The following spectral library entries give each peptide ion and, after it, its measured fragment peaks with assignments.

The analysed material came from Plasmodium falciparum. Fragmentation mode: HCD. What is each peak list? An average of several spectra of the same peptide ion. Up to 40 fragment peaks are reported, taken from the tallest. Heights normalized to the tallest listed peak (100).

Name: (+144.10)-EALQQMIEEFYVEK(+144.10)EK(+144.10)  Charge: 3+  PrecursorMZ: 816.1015
110.0712 = 15
129.1022 = 11
136.0756 = 100 (imm(Y))
145.1083 = 13 (tag ion)
158.0558 = 10
163.1195 = 32
179.0809 = 26
226.1183 = 11
244.1652 = 14
270.1443 = 17
280.1291 = 12
291.2148 = 51 (y1)
345.1885 = 12 (b2)
388.2691 = 10
402.2470 = 15 (y2-H2O)
404.2987 = 24
442.2418 = 17
458.2725 = 16 (b3)
532.2635 = 10
555.3239 = 10
559.2988 = 18
574.2648 = 25
586.3308 = 22 (b4)
605.3246 = 12
615.8501 = 11 (y7^2+)
629.3548 = 9
630.3580 = 10 (VEK(+144.10)E internal)
632.4106 = 14
662.3243 = 10
690.3580 = 9
692.4512 = 11 (y3)
706.3724 = 13
714.3891 = 29 (b5)
752.3904 = 9
821.4028 = 19
821.4969 = 10 (y4)
845.4290 = 15 (b6)
853.4437 = 11
968.4850 = 10
1147.5216 = 12
Certainty: 99%

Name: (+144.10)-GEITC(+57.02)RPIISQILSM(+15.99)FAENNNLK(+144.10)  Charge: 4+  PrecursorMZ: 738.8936
127.0874 = 14
129.1031 = 6
136.0765 = 11
145.1095 = 13 (tag ion)
153.0668 = 8
172.0727 = 6
201.1245 = 7 (IS internal)
216.0991 = 6 (SQ internal)
226.0836 = 6
228.1836 = 8
229.0943 = 8 (NN internal)
235.0760 = 7 (SM(+15.99) internal)
243.1103 = 8
291.2165 = 71 (y1)
331.1753 = 11 (b2)
404.3014 = 25 (y2)
444.2603 = 8 (b3)
518.3452 = 13 (y3)
522.2966 = 9
536.2938 = 23 (b8^2+)
592.8361 = 21 (b9^2+)
627.3473 = 15 (b10-H2O^2+)
632.3888 = 10 (y4)
636.3540 = 23 (b10^2+)
644.8662 = 17
677.3801 = 6
686.3848 = 31
691.3771 = 39 (b11-H2O^2+)
700.3824 = 100 (b11^2+)
729.4064 = 7 (y5-NH3)
742.9282 = 7
746.4341 = 14 (y5)
756.9249 = 42 (b12^2+)
813.4681 = 11 (b13^2+)
847.9781 = 18 (b14-H2O^2+)
857.4732 = 7 (y6-H2O)
858.4510 = 9 (y6-NH3)
875.4776 = 11 (y6)
946.5147 = 8 (y7)
1399.7567 = 7 (b11)
Certainty: 99%

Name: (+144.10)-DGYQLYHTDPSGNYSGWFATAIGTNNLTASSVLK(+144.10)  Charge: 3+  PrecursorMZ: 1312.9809
110.0709 = 10 (imm(H))
136.0755 = 18 (imm(Y))
145.1081 = 15 (tag ion)
159.0914 = 36 (imm(W))
260.1367 = 18 (b1)
291.2144 = 94 (y1)
404.2981 = 100 (y2)
452.2250 = 20 (a3)
480.2205 = 25 (b3)
503.3665 = 23 (y3)
580.2830 = 18 (a4)
590.3981 = 43 (y4)
608.2794 = 97 (b4)
677.4303 = 63 (y5)
721.3634 = 88 (b5)
748.4673 = 52 (y6)
796.8588 = 43 (b13^2+)
849.5156 = 59 (y7)
878.8878 = 20
884.4256 = 60 (b6)
922.4079 = 13
941.4118 = 30 (b16-H2O^2+)
941.9103 = 39 (b16-NH3^2+)
950.4148 = 36 (b16^2+)
993.4928 = 13 (a7)
1021.4766 = 31 (b7)
1029.4575 = 34
1043.4542 = 18 (b17^2+)
1043.9542 = 28 (b17^2+ 13C)
1077.6417 = 16
1116.9901 = 19 (b18^2+)
1122.5289 = 14 (b8)
1152.5065 = 16 (b19^2+)
1190.6852 = 12 (y10)
1194.5234 = 22 (b20-NH3^2+)
1237.5562 = 75 (b9)
1291.7305 = 12 (y11)
1348.7543 = 46 (y12)
Certainty: 99%

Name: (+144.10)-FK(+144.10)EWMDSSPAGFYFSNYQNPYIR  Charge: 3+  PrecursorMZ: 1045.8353
110.0709 = 17
136.0757 = 54 (imm(Y))
141.1024 = 16 (PA-CO internal)
145.1084 = 24 (tag ion)
169.0972 = 23 (PA internal)
175.1187 = 31 (y1)
183.1488 = 15
211.1439 = 19
226.1186 = 33 (PAG internal)
283.1426 = 20
291.2150 = 42
345.1918 = 23
404.2994 = 17
440.2528 = 18 (b4^2+)
531.2917 = 18 (y4-NH3)
548.3193 = 77 (y4)
563.2864 = 100 (b6^2+)
564.3744 = 18 (b2)
597.7968 = 23 (b7-H2O^2+)
606.8020 = 22 (b7^2+)
632.3072 = 30
636.3208 = 15
641.3130 = 63 (b8-H2O^2+)
645.3346 = 15 (y5-NH3)
650.3177 = 43 (b8^2+)
662.3633 = 41 (y5)
689.8404 = 14 (b9-H2O^2+)
693.4186 = 35 (b3)
734.3625 = 21 (b10^2+)
762.8745 = 39 (b11^2+)
790.4210 = 33 (y6)
822.4115 = 19
836.4082 = 18 (b12^2+)
879.4973 = 20 (b4)
953.4834 = 27 (y7)
1010.5408 = 14 (b5)
1067.5281 = 21 (y8)
1125.5649 = 25 (b6)
1154.5587 = 45 (y9)
1301.6268 = 30 (y10)
Certainty: 99%

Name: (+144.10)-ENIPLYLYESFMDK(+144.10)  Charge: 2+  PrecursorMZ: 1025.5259
102.0550 = 6 (imm(E))
110.0713 = 11
129.1023 = 6
136.0761 = 31 (imm(Y))
145.1088 = 21 (tag ion)
173.1174 = 9
175.1193 = 14
183.1495 = 15 (IP-CO internal)
197.1289 = 6
199.1081 = 9
200.1397 = 5
201.1239 = 7
211.1445 = 18 (IP internal)
212.1036 = 9
213.0874 = 6
217.0824 = 5 (ES internal)
228.1828 = 5
229.1191 = 9
274.1526 = 19 (b1)
286.1399 = 9
291.2153 = 86 (y1)
326.1717 = 5
360.2005 = 9 (a2)
374.2081 = 13 (PLY internal)
377.0901 = 8
388.1961 = 100 (b2)
404.2993 = 7
406.2419 = 8 (y2)
473.2851 = 67 (a3)
487.2941 = 6 (IPLY internal)
501.2802 = 72 (b3)
537.2830 = 11 (y3)
684.3535 = 13 (y4)
711.4174 = 10 (b5)
771.3875 = 28 (y5)
900.4269 = 17 (y6)
1063.4875 = 19 (y7)
1176.5676 = 10 (y8)
1339.6422 = 6 (y9)
1549.7664 = 22 (y11)
Certainty: 99%